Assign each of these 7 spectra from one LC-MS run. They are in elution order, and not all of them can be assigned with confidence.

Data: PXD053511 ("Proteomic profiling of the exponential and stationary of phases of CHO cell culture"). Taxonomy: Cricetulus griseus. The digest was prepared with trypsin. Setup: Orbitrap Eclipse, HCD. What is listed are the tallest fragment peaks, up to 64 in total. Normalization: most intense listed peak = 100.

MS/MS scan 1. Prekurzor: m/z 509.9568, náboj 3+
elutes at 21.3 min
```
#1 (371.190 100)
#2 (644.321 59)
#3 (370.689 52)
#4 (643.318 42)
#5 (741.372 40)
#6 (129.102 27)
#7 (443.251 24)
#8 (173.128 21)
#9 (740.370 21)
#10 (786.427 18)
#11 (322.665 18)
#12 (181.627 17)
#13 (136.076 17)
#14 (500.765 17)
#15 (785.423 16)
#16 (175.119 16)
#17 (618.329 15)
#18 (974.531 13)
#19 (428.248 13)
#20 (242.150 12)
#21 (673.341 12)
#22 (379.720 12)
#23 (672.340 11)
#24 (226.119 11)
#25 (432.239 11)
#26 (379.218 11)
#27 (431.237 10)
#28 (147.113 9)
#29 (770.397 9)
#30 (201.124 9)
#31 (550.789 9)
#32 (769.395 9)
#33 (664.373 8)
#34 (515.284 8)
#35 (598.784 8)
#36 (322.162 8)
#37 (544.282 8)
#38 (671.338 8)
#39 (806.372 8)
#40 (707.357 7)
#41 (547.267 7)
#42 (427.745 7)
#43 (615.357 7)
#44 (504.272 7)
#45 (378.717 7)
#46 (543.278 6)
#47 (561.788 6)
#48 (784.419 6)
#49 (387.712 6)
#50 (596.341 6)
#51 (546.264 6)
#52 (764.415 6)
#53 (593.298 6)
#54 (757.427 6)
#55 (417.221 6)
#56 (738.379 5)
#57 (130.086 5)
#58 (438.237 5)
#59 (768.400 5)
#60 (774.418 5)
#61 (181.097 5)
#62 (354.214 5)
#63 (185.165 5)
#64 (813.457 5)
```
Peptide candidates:
1. TVPQKPPPSPPPTGK - 90%
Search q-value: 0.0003 | Protein: Endoplasmic reticulum lectin (Os9, A0A9J7K2W8) | Protein's organism: Cricetulus griseus | Neutral mass: 1526.849 Da | Order not shown by the fragments: T1-V2, P3-K5, P6-S9, P10-G14
Peak assignments:
```
#1 (371.190 100) [?]
#2 (644.321 59) [?]
#3 (370.689 52) [?]
#4 (643.318 42) [?]
#5 (741.372 40) [?]
#6 (129.102 27) [y1-H2O]
#7 (443.251 24) [y13³⁺]
#8 (173.128 21) [a2]
#9 (740.370 21) [?]
#10 (786.427 18) [?]
#11 (322.665 18) [?]
#12 (181.627 17) [?]
#13 (136.076 17) [?]
#14 (500.765 17) [?]
#15 (785.423 16) [?]
#16 (175.119 16) [?]
#17 (618.329 15) [?]
#18 (974.531 13) [y10]
#19 (428.248 13) [?]
#20 (242.150 12) [?]
#21 (673.341 12) [?]
#22 (379.720 12) [?]
#23 (672.340 11) [?]
#24 (226.119 11) [?]
#25 (432.239 11) [?]
#26 (379.218 11) [?]
#27 (431.237 10) [?]
#28 (147.113 9) [y1]
#29 (770.397 9) [?]
#30 (201.124 9) [b2]
#31 (550.789 9) [?]
#32 (769.395 9) [?]
#33 (664.373 8) [y13²⁺]
#34 (515.284 8) [?]
#35 (598.784 8) [?]
#36 (322.162 8) [?]
#37 (544.282 8) [?]
#38 (671.338 8) [?]
#39 (806.372 8) [?]
#40 (707.357 7) [?]
#41 (547.267 7) [?]
#42 (427.745 7) [?]
#43 (615.357 7) [?]
#44 (504.272 7) [?]
#45 (378.717 7) [?]
#46 (543.278 6) [?]
#47 (561.788 6) [?]
#48 (784.419 6) [?]
#49 (387.712 6) [?]
#50 (596.341 6) [y6]
#51 (546.264 6) [?]
#52 (764.415 6) [?]
#53 (593.298 6) [?]
#54 (757.427 6) [?]
#55 (417.221 6) [?]
#56 (738.379 5) [?]
#57 (130.086 5) [y1-NH3]
#58 (438.237 5) [?]
#59 (768.400 5) [?]
#60 (774.418 5) [?]
#61 (181.097 5) [?]
#62 (354.214 5) [?]
#63 (185.165 5) [?]
#64 (813.457 5) [?]
```

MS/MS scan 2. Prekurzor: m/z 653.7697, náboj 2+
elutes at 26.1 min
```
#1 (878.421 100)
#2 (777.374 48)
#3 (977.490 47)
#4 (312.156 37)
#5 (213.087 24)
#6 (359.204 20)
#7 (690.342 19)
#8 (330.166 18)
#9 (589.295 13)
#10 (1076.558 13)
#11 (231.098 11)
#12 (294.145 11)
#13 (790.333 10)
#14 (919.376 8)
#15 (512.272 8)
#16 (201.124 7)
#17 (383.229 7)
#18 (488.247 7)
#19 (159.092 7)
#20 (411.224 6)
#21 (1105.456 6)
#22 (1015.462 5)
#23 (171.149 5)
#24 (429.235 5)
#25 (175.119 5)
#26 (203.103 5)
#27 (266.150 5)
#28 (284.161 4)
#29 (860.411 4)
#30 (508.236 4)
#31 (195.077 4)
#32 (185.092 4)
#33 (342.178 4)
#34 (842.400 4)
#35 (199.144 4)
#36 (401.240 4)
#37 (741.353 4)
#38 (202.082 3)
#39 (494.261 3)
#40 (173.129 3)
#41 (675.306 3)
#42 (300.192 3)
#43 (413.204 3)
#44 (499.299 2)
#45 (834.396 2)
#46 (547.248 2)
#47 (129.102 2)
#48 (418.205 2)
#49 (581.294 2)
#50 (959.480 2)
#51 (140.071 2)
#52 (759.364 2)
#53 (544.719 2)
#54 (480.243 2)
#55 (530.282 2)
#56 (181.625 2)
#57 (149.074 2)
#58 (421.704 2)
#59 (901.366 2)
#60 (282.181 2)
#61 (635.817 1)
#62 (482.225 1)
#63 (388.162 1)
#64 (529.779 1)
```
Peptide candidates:
1. SNWEDQEQDR - 90%
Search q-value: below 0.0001 | Neutral mass: 1305.525 Da | Order not shown by the fragments: S1-N2, Q8-D9
Peak assignments:
```
#1 (878.421 100) [?]
#2 (777.374 48) [?]
#3 (977.490 47) [?]
#4 (312.156 37) [?]
#5 (213.087 24) [?]
#6 (359.204 20) [?]
#7 (690.342 19) [?]
#8 (330.166 18) [?]
#9 (589.295 13) [?]
#10 (1076.558 13) [?]
#11 (231.098 11) [?]
#12 (294.145 11) [?]
#13 (790.333 10) [y6]
#14 (919.376 8) [y7]
#15 (512.272 8) [?]
#16 (201.124 7) [?]
#17 (383.229 7) [?]
#18 (488.247 7) [?]
#19 (159.092 7) [immonium W]
#20 (411.224 6) [?]
#21 (1105.456 6) [y8]
#22 (1015.462 5) [?]
#23 (171.149 5) [?]
#24 (429.235 5) [?]
#25 (175.119 5) [y1]
#26 (203.103 5) [?]
#27 (266.150 5) [?]
#28 (284.161 4) [?]
#29 (860.411 4) [?]
#30 (508.236 4) [?]
#31 (195.077 4) [?]
#32 (185.092 4) [?]
#33 (342.178 4) [?]
#34 (842.400 4) [?]
#35 (199.144 4) [?]
#36 (401.240 4) [?]
#37 (741.353 4) [?]
#38 (202.082 3) [b2]
#39 (494.261 3) [?]
#40 (173.129 3) [?]
#41 (675.306 3) [y5]
#42 (300.192 3) [?]
#43 (413.204 3) [?]
#44 (499.299 2) [?]
#45 (834.396 2) [?]
#46 (547.248 2) [y4]
#47 (129.102 2) [?]
#48 (418.205 2) [y3]
#49 (581.294 2) [?]
#50 (959.480 2) [?]
#51 (140.071 2) [?]
#52 (759.364 2) [?]
#53 (544.719 2) [y8-NH3²⁺]
#54 (480.243 2) [?]
#55 (530.282 2) [?]
#56 (181.625 2) [?]
#57 (149.074 2) [?]
#58 (421.704 2) [?]
#59 (901.366 2) [y7-H2O]
#60 (282.181 2) [?]
#61 (635.817 1) [?]
#62 (482.225 1) [?]
#63 (388.162 1) [b3]
#64 (529.779 1) [?]
```
Looks chimeric with: ETVVTSTTEPSR [z=2] - b2 231.098, b3 330.166, y3 359.204, b4 429.235, y4 488.247, b5 530.282, y5 589.295, y6 690.342, y7 777.374, y8 878.421, y9 977.490, y10 1076.558

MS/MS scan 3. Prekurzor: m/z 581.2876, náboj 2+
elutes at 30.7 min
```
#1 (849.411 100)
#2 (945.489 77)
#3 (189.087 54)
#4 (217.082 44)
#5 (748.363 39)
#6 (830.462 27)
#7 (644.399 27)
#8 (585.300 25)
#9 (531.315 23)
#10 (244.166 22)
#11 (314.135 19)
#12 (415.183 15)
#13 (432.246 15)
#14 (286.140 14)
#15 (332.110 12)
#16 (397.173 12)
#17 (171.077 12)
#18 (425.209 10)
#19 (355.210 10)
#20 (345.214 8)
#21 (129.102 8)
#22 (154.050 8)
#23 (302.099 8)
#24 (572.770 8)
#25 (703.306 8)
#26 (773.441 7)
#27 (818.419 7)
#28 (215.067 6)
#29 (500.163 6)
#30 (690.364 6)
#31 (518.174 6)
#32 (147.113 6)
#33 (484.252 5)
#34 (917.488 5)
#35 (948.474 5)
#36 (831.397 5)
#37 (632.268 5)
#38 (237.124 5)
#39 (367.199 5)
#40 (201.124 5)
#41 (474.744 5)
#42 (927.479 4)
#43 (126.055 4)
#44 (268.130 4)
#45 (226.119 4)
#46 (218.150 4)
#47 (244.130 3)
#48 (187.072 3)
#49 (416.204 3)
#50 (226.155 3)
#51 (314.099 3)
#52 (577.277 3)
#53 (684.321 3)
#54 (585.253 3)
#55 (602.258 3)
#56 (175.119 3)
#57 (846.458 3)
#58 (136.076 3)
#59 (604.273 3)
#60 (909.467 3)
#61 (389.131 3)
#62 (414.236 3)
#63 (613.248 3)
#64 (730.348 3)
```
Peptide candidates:
1. SEDGEIVSTPK - 99%
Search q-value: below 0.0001 | Protein: Nuclear pore complex protein Nup160 (Nup160, A0A8C2MZK6) | Protein's organism: Cricetulus griseus | Neutral mass: 1160.561 Da | Order not shown by the fragments: S1-E2
Peak assignments:
```
#1 (849.411 100) [?]
#2 (945.489 77) [y9]
#3 (189.087 54) [a2]
#4 (217.082 44) [b2]
#5 (748.363 39) [?]
#6 (830.462 27) [y8]
#7 (644.399 27) [y6]
#8 (585.300 25) [?]
#9 (531.315 23) [y5]
#10 (244.166 22) [y2]
#11 (314.135 19) [?]
#12 (415.183 15) [int DGEI]
#13 (432.246 15) [y4]
#14 (286.140 14) [int STP]
#15 (332.110 12) [b3]
#16 (397.173 12) [?]
#17 (171.077 12) [?]
#18 (425.209 10) [?]
#19 (355.210 10) [?]
#20 (345.214 8) [y3]
#21 (129.102 8) [y1-H2O]
#22 (154.050 8) [?]
#23 (302.099 8) [int EDG]
#24 (572.770 8) [precursor-NH3²⁺]
#25 (703.306 8) [?]
#26 (773.441 7) [y7]
#27 (818.419 7) [?]
#28 (215.067 6) [?]
#29 (500.163 6) [b5-H2O]
#30 (690.364 6) [?]
#31 (518.174 6) [b5]
#32 (147.113 6) [y1]
#33 (484.252 5) [?]
#34 (917.488 5) [?]
#35 (948.474 5) [?]
#36 (831.397 5) [?]
#37 (632.268 5) [?]
#38 (237.124 5) [?]
#39 (367.199 5) [?]
#40 (201.124 5) [?]
#41 (474.744 5) [?]
#42 (927.479 4) [y9-H2O]
#43 (126.055 4) [?]
#44 (268.130 4) [int STP-H2O]
#45 (226.119 4) [?]
#46 (218.150 4) [?]
#47 (244.130 3) [?]
#48 (187.072 3) [int GE]
#49 (416.204 3) [?]
#50 (226.155 3) [y2-H2O]
#51 (314.099 3) [b3-H2O]
#52 (577.277 3) [?]
#53 (684.321 3) [?]
#54 (585.253 3) [?]
#55 (602.258 3) [?]
#56 (175.119 3) [?]
#57 (846.458 3) [?]
#58 (136.076 3) [?]
#59 (604.273 3) [?]
#60 (909.467 3) [?]
#61 (389.131 3) [b4]
#62 (414.236 3) [y4-H2O]
#63 (613.248 3) [b6-H2O]
#64 (730.348 3) [?]
```

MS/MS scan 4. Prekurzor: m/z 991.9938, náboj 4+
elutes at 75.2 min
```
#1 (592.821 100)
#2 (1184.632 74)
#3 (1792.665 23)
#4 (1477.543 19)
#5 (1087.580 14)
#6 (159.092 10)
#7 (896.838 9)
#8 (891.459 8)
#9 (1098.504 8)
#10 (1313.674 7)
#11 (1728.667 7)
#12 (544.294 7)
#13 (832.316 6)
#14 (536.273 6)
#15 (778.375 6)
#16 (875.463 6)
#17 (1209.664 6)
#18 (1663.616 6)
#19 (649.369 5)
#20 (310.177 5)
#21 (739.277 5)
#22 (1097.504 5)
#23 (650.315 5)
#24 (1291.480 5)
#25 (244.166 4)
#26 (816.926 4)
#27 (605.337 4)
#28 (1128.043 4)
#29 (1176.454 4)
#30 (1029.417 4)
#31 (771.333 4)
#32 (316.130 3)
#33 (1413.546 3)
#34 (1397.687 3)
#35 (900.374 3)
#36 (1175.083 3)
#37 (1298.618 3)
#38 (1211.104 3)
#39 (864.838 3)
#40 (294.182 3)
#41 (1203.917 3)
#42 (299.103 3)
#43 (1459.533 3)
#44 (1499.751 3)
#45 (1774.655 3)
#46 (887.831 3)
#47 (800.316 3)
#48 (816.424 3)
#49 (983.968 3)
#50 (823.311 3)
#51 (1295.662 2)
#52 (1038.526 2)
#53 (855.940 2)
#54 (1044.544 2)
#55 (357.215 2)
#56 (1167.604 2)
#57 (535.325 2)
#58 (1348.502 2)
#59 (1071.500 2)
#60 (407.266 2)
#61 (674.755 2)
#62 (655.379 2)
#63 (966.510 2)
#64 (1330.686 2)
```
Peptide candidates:
1. KVEPPAC[Carbamidomethyl]IATAETEKEEEELPTSSEPFGLHIDSVPK - 60%
2. none of these - 40%
Neutral mass: 3963.946 Da
Peak assignments:
```
#1 (592.821 100) [?]
#2 (1184.632 74) [?]
#3 (1792.665 23) [?]
#4 (1477.543 19) [?]
#5 (1087.580 14) [?]
#6 (159.092 10) [?]
#7 (896.838 9) [?]
#8 (891.459 8) [?]
#9 (1098.504 8) [?]
#10 (1313.674 7) [?]
#11 (1728.667 7) [?]
#12 (544.294 7) [?]
#13 (832.316 6) [?]
#14 (536.273 6) [?]
#15 (778.375 6) [?]
#16 (875.463 6) [?]
#17 (1209.664 6) [y11]
#18 (1663.616 6) [?]
#19 (649.369 5) [?]
#20 (310.177 5) [?]
#21 (739.277 5) [?]
#22 (1097.504 5) [?]
#23 (650.315 5) [?]
#24 (1291.480 5) [?]
#25 (244.166 4) [y2]
#26 (816.926 4) [?]
#27 (605.337 4) [y11²⁺]
#28 (1128.043 4) [b20²⁺]
#29 (1176.454 4) [?]
#30 (1029.417 4) [?]
#31 (771.333 4) [?]
#32 (316.130 3) [?]
#33 (1413.546 3) [?]
#34 (1397.687 3) [?]
#35 (900.374 3) [?]
#36 (1175.083 3) [?]
#37 (1298.618 3) [?]
#38 (1211.104 3) [?]
#39 (864.838 3) [?]
#40 (294.182 3) [?]
#41 (1203.917 3) [?]
#42 (299.103 3) [?]
#43 (1459.533 3) [?]
#44 (1499.751 3) [?]
#45 (1774.655 3) [?]
#46 (887.831 3) [?]
#47 (800.316 3) [?]
#48 (816.424 3) [?]
#49 (983.968 3) [?]
#50 (823.311 3) [?]
#51 (1295.662 2) [?]
#52 (1038.526 2) [?]
#53 (855.940 2) [y16²⁺]
#54 (1044.544 2) [?]
#55 (357.215 2) [b3]
#56 (1167.604 2) [?]
#57 (535.325 2) [?]
#58 (1348.502 2) [?]
#59 (1071.500 2) [b19²⁺]
#60 (407.266 2) [?]
#61 (674.755 2) [?]
#62 (655.379 2) [?]
#63 (966.510 2) [b9]
#64 (1330.686 2) [?]
```
Looks chimeric with: KPEDWDEEM[Oxidation]DGEWEPPVIQNPEYK [z=3] - y2 310.177, y4 536.273, y5 650.315, b6 771.333, y6 778.375, y7 891.459, b7 900.374, b8 1029.417, y9 1087.580, b9 1176.454, y10 1184.632, b10 1291.480, y11 1313.674, b11 1348.502, b12 1477.543, y12 1499.751, b13 1663.616, b14 1792.665

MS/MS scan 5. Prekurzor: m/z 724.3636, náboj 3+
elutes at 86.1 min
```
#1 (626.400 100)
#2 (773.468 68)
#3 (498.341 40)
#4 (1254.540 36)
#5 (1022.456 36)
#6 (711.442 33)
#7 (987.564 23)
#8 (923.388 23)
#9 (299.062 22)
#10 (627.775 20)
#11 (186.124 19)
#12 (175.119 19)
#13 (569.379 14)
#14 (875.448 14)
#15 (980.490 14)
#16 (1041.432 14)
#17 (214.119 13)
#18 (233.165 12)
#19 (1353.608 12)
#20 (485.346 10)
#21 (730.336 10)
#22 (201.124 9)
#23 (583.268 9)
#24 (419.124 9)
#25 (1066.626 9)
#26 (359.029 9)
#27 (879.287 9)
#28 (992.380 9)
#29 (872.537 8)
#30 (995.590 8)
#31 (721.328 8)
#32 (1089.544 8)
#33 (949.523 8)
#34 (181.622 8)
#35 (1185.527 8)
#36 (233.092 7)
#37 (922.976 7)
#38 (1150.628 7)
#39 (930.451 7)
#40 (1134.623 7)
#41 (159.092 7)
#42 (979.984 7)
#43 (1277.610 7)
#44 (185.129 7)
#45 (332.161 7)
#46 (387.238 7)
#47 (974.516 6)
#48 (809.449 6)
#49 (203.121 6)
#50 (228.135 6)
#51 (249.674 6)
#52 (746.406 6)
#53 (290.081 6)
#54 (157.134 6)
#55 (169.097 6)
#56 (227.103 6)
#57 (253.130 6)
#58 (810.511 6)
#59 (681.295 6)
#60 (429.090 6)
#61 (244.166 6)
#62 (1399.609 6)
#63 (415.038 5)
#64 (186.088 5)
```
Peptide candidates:
1. C[Carbamidomethyl]EEVDMDLLANAVPEPLKK - 90%
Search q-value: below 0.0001 | Neutral mass: 2170.069 Da | Order not shown by the fragments: C1-E2, V4-D7, N11-A12, P14-E15, P16-K19
Peak assignments:
```
#1 (626.400 100) [?]
#2 (773.468 68) [?]
#3 (498.341 40) [?]
#4 (1254.540 36) [?]
#5 (1022.456 36) [?]
#6 (711.442 33) [y6]
#7 (987.564 23) [?]
#8 (923.388 23) [?]
#9 (299.062 22) [?]
#10 (627.775 20) [?]
#11 (186.124 19) [?]
#12 (175.119 19) [?]
#13 (569.379 14) [?]
#14 (875.448 14) [?]
#15 (980.490 14) [?]
#16 (1041.432 14) [?]
#17 (214.119 13) [?]
#18 (233.165 12) [?]
#19 (1353.608 12) [?]
#20 (485.346 10) [y4]
#21 (730.336 10) [?]
#22 (201.124 9) [?]
#23 (583.268 9) [?]
#24 (419.124 9) [b3]
#25 (1066.626 9) [y10]
#26 (359.029 9) [?]
#27 (879.287 9) [b7]
#28 (992.380 9) [b8]
#29 (872.537 8) [?]
#30 (995.590 8) [y9]
#31 (721.328 8) [?]
#32 (1089.544 8) [?]
#33 (949.523 8) [?]
#34 (181.622 8) [?]
#35 (1185.527 8) [?]
#36 (233.092 7) [?]
#37 (922.976 7) [?]
#38 (1150.628 7) [?]
#39 (930.451 7) [?]
#40 (1134.623 7) [?]
#41 (159.092 7) [?]
#42 (979.984 7) [?]
#43 (1277.610 7) [?]
#44 (185.129 7) [?]
#45 (332.161 7) [?]
#46 (387.238 7) [?]
#47 (974.516 6) [?]
#48 (809.449 6) [?]
#49 (203.121 6) [?]
#50 (228.135 6) [?]
#51 (249.674 6) [?]
#52 (746.406 6) [?]
#53 (290.081 6) [b2]
#54 (157.134 6) [?]
#55 (169.097 6) [?]
#56 (227.103 6) [?]
#57 (253.130 6) [?]
#58 (810.511 6) [y7]
#59 (681.295 6) [?]
#60 (429.090 6) [?]
#61 (244.166 6) [?]
#62 (1399.609 6) [?]
#63 (415.038 5) [?]
#64 (186.088 5) [?]
```

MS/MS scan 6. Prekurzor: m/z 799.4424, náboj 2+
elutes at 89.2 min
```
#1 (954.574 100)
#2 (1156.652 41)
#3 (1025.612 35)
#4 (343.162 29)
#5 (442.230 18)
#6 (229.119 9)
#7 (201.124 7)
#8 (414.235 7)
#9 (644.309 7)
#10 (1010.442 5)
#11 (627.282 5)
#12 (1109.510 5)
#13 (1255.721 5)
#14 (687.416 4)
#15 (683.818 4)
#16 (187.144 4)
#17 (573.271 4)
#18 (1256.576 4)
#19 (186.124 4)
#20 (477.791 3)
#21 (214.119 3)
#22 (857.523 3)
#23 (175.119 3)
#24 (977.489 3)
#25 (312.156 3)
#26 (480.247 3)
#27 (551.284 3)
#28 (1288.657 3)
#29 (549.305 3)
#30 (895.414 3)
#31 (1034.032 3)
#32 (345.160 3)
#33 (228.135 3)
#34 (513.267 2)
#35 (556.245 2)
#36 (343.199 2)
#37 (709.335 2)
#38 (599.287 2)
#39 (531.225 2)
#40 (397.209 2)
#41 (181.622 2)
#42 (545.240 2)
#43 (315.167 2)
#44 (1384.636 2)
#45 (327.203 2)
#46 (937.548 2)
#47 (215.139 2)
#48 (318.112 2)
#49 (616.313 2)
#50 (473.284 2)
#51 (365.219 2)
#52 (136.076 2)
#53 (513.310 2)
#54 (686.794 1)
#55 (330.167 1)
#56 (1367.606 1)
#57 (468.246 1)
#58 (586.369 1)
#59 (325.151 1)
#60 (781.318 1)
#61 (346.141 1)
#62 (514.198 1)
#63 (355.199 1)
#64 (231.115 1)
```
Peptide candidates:
1. DLNVMAPGLTIQAVR - 99%
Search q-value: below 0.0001 | Neutral mass: 1596.870 Da | Order not shown by the fragments: D1-L2, G8-L9, Q12-V14
Peak assignments:
```
#1 (954.574 100) [y9]
#2 (1156.652 41) [y11]
#3 (1025.612 35) [y10]
#4 (343.162 29) [b3]
#5 (442.230 18) [b4]
#6 (229.119 9) [b2]
#7 (201.124 7) [a2]
#8 (414.235 7) [a4]
#9 (644.309 7) [b6]
#10 (1010.442 5) [?]
#11 (627.282 5) [b6-NH3]
#12 (1109.510 5) [?]
#13 (1255.721 5) [y12]
#14 (687.416 4) [y6]
#15 (683.818 4) [?]
#16 (187.144 4) [?]
#17 (573.271 4) [b5]
#18 (1256.576 4) [?]
#19 (186.124 4) [int NV-CO]
#20 (477.791 3) [y9²⁺]
#21 (214.119 3) [int NV]
#22 (857.523 3) [y8]
#23 (175.119 3) [y1]
#24 (977.489 3) [?]
#25 (312.156 3) [?]
#26 (480.247 3) [?]
#27 (551.284 3) [?]
#28 (1288.657 3) [?]
#29 (549.305 3) [?]
#30 (895.414 3) [?]
#31 (1034.032 3) [?]
#32 (345.160 3) [int NVM]
#33 (228.135 3) [int LN]
#34 (513.267 2) [?]
#35 (556.245 2) [b5-NH3]
#36 (343.199 2) [?]
#37 (709.335 2) [?]
#38 (599.287 2) [?]
#39 (531.225 2) [?]
#40 (397.209 2) [?]
#41 (181.622 2) [?]
#42 (545.240 2) [?]
#43 (315.167 2) [a3]
#44 (1384.636 2) [?]
#45 (327.203 2) [int LNV]
#46 (937.548 2) [y9-NH3]
#47 (215.139 2) [?]
#48 (318.112 2) [?]
#49 (616.313 2) [a6]
#50 (473.284 2) [y4]
#51 (365.219 2) [?]
#52 (136.076 2) [?]
#53 (513.310 2) [y10²⁺]
#54 (686.794 1) [?]
#55 (330.167 1) [?]
#56 (1367.606 1) [?]
#57 (468.246 1) [?]
#58 (586.369 1) [y5]
#59 (325.151 1) [b3-H2O]
#60 (781.318 1) [?]
#61 (346.141 1) [?]
#62 (514.198 1) [?]
#63 (355.199 1) [?]
#64 (231.115 1) [int VM]
```
Looks chimeric with: TIQFVDWC[Carbamidomethyl]PTGFK [z=2] - b2 215.139, b3 343.199, y5 549.305, y6 709.335, y7 895.414, y8 1010.442, y9 1109.510, y10 1256.576, y11 1384.636

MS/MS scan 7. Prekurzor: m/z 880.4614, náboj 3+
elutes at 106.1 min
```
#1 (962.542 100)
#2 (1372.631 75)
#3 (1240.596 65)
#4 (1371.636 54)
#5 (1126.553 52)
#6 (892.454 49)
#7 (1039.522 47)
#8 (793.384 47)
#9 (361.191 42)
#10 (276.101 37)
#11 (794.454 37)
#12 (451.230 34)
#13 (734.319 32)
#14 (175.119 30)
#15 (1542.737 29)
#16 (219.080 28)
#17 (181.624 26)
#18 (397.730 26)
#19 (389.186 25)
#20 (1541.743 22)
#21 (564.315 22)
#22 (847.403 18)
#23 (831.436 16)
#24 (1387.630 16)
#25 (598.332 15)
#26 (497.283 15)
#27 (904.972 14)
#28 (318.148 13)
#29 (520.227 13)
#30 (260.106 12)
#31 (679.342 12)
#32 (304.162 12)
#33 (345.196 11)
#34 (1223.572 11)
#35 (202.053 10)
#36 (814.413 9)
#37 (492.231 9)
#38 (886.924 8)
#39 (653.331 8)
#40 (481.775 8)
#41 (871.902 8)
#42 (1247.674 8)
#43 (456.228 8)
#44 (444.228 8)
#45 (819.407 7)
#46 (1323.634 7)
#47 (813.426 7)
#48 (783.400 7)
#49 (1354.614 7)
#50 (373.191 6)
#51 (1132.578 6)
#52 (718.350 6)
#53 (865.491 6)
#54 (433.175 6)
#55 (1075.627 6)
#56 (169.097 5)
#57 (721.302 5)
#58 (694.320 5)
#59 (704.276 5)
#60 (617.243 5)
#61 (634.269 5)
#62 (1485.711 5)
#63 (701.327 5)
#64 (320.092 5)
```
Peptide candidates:
1. TGVNAQFLPGFLM[Oxidation]GDLPAPVTPQPR - 90%
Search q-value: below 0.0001 | Neutral mass: 2638.362 Da | Order not shown by the fragments: T1-F7, P9-F11, L12-M13, G14-D15, P19-V20, P22-P24
Peak assignments:
```
#1 (962.542 100) [y9]
#2 (1372.631 75) [?]
#3 (1240.596 65) [?]
#4 (1371.636 54) [?]
#5 (1126.553 52) [?]
#6 (892.454 49) [?]
#7 (1039.522 47) [?]
#8 (793.384 47) [?]
#9 (361.191 42) [?]
#10 (276.101 37) [?]
#11 (794.454 37) [y7]
#12 (451.230 34) [?]
#13 (734.319 32) [?]
#14 (175.119 30) [y1]
#15 (1542.737 29) [?]
#16 (219.080 28) [?]
#17 (181.624 26) [?]
#18 (397.730 26) [y7²⁺]
#19 (389.186 25) [?]
#20 (1541.743 22) [?]
#21 (564.315 22) [?]
#22 (847.403 18) [?]
#23 (831.436 16) [b8]
#24 (1387.630 16) [?]
#25 (598.332 15) [y5]
#26 (497.283 15) [y4]
#27 (904.972 14) [y17²⁺]
#28 (318.148 13) [int LM[Oxidation]G]
#29 (520.227 13) [?]
#30 (260.106 12) [?]
#31 (679.342 12) [?]
#32 (304.162 12) [?]
#33 (345.196 11) [?]
#34 (1223.572 11) [?]
#35 (202.053 10) [?]
#36 (814.413 9) [b8-NH3]
#37 (492.231 9) [?]
#38 (886.924 8) [?]
#39 (653.331 8) [?]
#40 (481.775 8) [y9²⁺]
#41 (871.902 8) [?]
#42 (1247.674 8) [y12]
#43 (456.228 8) [?]
#44 (444.228 8) [?]
#45 (819.407 7) [?]
#46 (1323.634 7) [?]
#47 (813.426 7) [b8-H2O]
#48 (783.400 7) [?]
#49 (1354.614 7) [?]
#50 (373.191 6) [?]
#51 (1132.578 6) [b11]
#52 (718.350 6) [b7]
#53 (865.491 6) [y8]
#54 (433.175 6) [int LM[Oxidation]GD]
#55 (1075.627 6) [y10]
#56 (169.097 5) [?]
#57 (721.302 5) [?]
#58 (694.320 5) [?]
#59 (704.276 5) [?]
#60 (617.243 5) [?]
#61 (634.269 5) [?]
#62 (1485.711 5) [?]
#63 (701.327 5) [b7-NH3]
#64 (320.092 5) [int M[Oxidation]GD]
```